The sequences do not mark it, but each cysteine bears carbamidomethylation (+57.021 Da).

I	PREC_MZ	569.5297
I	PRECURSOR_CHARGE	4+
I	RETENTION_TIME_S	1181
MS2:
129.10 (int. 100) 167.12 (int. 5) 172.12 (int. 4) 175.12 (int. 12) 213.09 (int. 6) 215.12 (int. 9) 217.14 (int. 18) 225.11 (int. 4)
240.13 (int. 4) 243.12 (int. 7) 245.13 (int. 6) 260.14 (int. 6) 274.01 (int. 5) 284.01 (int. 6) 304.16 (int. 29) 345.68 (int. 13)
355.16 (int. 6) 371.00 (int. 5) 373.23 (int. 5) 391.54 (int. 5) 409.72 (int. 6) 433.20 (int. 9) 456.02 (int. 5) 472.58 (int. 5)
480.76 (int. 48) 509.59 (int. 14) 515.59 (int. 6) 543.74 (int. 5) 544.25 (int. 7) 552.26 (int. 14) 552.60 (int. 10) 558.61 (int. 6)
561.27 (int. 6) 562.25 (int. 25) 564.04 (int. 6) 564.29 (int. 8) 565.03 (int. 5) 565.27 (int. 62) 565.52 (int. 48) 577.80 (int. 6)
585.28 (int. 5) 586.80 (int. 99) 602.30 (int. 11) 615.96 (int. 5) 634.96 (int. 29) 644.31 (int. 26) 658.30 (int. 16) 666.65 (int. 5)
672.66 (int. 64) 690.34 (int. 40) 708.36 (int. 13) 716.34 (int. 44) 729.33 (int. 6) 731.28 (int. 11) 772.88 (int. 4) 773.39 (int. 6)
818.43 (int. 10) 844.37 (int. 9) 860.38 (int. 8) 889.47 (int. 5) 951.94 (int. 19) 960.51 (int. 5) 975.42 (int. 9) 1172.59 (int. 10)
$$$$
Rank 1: KMLGGDEEKDPDAAKKEEER
How sure: near certain, 99%
Mods: none; Calculated monoisotopic mass: 2274.0798 Da; Backbone bonds with an ion: 17 of 19; Source protein: Complexin-1 (CPLX1, O14810); Residues: 18-37; Taxon: Homo sapiens; Order not fixed by the main ion series: G5-D6, P11-D12
Fragment ions: 175.12 [y1], 213.09 [DP internal], 217.14 [ML-CO internal], 243.12 [b2-NH3], 245.13 [ML internal], 260.14 [b2], 304.16 [y2], 345.68 [y5++], 355.16 [PDAA internal], 373.23 [b3], 391.54 [y10+++], 409.72 [y6++], 433.20 [y3], 472.58 [y12+++], 480.76 [y8++], 515.59 [y13+++], 543.74 [b10-NH3++], 544.25 [b10-NH3++ M+1], 552.26 [b10++], 558.61 [y14+++], 562.25 [y4], 565.03 [p-H2O++++], 565.27 [p-NH3++++], 565.52 [p-NH3++++ M+1], 577.80 [y10-H2O++], 585.28 [b6-NH3], 586.80 [y10++], 602.30 [b6], 615.96 [y16+++], 634.96 [y17+++], 644.31 [y11++], 658.30 [b12++], 672.66 [y18+++], 690.34 [y5], 708.36 [y12++], 716.34 [y19+++], 729.33 [b14++], 772.88 [y13++], 773.39 [y13++ M+1], 818.43 [y6], 860.38 [b8], 889.47 [y7], 951.94 [y17++], 960.51 [y8], 1172.59 [y10]

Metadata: Source species: Homo sapiens. The technique used to fragment the peptides was HCD.